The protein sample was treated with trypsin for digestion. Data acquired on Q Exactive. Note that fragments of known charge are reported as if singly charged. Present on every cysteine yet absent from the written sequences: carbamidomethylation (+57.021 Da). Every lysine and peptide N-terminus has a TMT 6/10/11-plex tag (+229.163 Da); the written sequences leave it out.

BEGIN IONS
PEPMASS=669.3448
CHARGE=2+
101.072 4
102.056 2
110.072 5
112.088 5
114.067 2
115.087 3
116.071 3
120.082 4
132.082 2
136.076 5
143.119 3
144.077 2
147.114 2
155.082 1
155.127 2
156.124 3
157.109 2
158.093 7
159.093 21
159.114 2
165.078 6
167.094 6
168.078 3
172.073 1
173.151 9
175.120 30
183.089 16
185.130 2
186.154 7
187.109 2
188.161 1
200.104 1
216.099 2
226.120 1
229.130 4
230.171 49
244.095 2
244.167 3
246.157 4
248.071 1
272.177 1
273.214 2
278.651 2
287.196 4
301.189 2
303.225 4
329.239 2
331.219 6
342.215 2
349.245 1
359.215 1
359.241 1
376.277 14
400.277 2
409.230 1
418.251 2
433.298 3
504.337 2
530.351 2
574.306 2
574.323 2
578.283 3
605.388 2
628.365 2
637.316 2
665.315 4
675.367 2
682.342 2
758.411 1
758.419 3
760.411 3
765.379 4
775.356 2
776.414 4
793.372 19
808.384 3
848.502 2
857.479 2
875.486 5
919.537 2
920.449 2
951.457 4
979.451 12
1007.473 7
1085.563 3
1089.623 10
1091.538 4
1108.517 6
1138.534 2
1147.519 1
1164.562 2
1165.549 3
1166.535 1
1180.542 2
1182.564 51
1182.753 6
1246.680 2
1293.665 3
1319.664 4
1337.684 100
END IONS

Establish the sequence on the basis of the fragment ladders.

In neutral form, the 2+ precursor at m/z 669.3448 has a mass of 1336.675 Da.

Reading from the C-terminal end, the y series starts at water plus a proton (19.018):
y1 175.120: +156.102 = R
y2 246.157: +71.037 = A
y3 359.241: +113.084 = L/I
y 760.411: +401.170 = residues not identified by this step
y 920.449: +160.038 = C(+57.02)
y 1007.473: +87.024 = S
Between the last y ion and the whole peptide (MH+): 330.21 = T with the terminal +229.16

b series read N-terminus first; origin at a proton (1.007):
b1 331.219: +330.212 = T with the terminal +229.16
b2 418.251: +87.032 = S
b3 578.283: +160.032 = C(+57.02)
b4 665.315: +87.032 = S
b5 793.372: +128.057 = Q
b6 979.451: +186.079 = W
(MH+ - H2O) less the final b ion: 340.22 = residues not identified by this step

The matched peptide reads TSCSQWLAR and has a calculated mass of 1336.676 Da. The masses do not tell L from I, so that choice is not read from the ladders.

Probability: 0.99
Ions assigned: 101.072: Imm-Q; 112.088: Imm-R-17; 157.109: y1-18; 158.093: y1-17; 159.093: Imm-W; 175.120: y1; 229.130: y2-17; 230.171: intact tag; 246.157: y2; 303.225: a1; 331.219: b1; 342.215: y3-17; 359.241: y3; 418.251: b2; 578.283: b3; 637.316: a4; 665.315: b4; 760.411: y6; 765.379: a5; 775.356: b5-18; 793.372: b5; 920.449: y7; 951.457: a6; 979.451: b6; 1007.473: y8; 1337.684: precursor